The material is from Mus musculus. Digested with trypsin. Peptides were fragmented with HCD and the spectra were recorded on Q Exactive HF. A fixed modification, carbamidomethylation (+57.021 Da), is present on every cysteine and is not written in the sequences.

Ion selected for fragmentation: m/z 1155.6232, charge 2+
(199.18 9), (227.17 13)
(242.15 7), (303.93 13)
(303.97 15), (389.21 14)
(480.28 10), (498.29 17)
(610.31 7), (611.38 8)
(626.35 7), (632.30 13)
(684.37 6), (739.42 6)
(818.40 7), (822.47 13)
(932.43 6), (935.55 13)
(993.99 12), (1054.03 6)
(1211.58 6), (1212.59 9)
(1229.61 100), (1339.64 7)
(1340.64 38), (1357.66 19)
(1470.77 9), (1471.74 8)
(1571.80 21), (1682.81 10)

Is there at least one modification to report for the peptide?
No, none to report.

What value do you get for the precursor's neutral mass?
Neutral mass: 2309.232 Da; formula: (m/z − 1.00728) × 2.

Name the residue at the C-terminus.
Lysine [K].

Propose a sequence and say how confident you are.
LLVGDIQTIQPSLNSVNEGGQK (99%)

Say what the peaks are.
199.18 -> a2; 227.17 -> b2; 242.15 -> internal IQ; 389.21 -> y4; 480.28 -> b5-H2O; 498.29 -> b5; 611.38 -> b6; 632.30 -> y6; 818.40 -> y8; 822.47 -> b8-H2O; 932.43 -> y9; 935.55 -> b9-H2O; 1211.58 -> y12-H2O; 1212.59 -> y12-NH3; 1229.61 -> y12; 1339.64 -> y13-H2O; 1340.64 -> y13-NH3; 1357.66 -> y13; 1470.77 -> y14; 1571.80 -> y15; 1682.81 -> y16-NH3

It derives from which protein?
Dystrophin (Dmd, P11531), residues 1095 to 1116 (not unique: other genes encoding it, 1).